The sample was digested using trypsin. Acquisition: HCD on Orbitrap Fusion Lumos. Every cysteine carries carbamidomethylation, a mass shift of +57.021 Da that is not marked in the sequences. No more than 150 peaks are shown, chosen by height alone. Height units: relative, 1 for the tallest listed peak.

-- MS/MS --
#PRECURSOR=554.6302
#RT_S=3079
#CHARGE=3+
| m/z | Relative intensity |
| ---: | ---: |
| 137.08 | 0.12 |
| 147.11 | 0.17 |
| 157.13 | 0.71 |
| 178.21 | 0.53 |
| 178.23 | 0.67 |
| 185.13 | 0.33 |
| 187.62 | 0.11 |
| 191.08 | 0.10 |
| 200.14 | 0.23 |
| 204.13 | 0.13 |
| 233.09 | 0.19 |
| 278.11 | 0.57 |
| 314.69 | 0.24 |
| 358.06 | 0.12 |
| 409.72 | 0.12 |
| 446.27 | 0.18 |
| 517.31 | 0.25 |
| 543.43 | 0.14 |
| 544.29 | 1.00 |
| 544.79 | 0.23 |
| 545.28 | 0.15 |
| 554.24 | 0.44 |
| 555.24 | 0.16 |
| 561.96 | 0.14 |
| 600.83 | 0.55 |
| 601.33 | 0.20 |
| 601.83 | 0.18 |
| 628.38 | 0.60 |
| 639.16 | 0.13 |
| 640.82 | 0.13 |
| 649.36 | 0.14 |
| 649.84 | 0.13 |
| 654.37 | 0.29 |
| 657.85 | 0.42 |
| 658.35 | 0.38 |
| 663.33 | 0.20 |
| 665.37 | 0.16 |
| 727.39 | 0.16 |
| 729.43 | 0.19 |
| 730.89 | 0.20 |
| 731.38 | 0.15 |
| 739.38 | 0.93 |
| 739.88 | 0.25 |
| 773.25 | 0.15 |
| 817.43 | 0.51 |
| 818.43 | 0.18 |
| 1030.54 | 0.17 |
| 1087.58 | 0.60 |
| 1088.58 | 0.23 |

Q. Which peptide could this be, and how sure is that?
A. ALYNIGNVYHAK(gg)GK
How sure: 0.90
Could also be: ALYNLGNVYHAK(gg)GK (prob. 0.05)

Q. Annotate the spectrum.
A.
y(1) 147.11
y(2) 204.13
y(3) 446.27
y(4) 517.31
y(5) 654.37
y(6) 817.43
y(8) 1030.54
y(9) 1087.58
y(9)++ 544.29
y(10)++ 600.83
y(11)++ 657.85
y(12)++ 739.38
b(2) 185.13
a(2) 157.13
int YN 278.11
y(9)++ isotope 544.79
y(10)++ isotope 601.33
y(10)++ 2nd isotope 601.83
y(11)++ isotope 658.35
y(12)++ isotope 739.88
y(6) isotope 818.43
y(9) isotope 1088.58

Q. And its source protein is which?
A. G-protein-signaling modulator 1 (GPSM1, Q86YR5), residues 148 to 161 (shared; other genes: 1).

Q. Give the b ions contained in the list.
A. b2.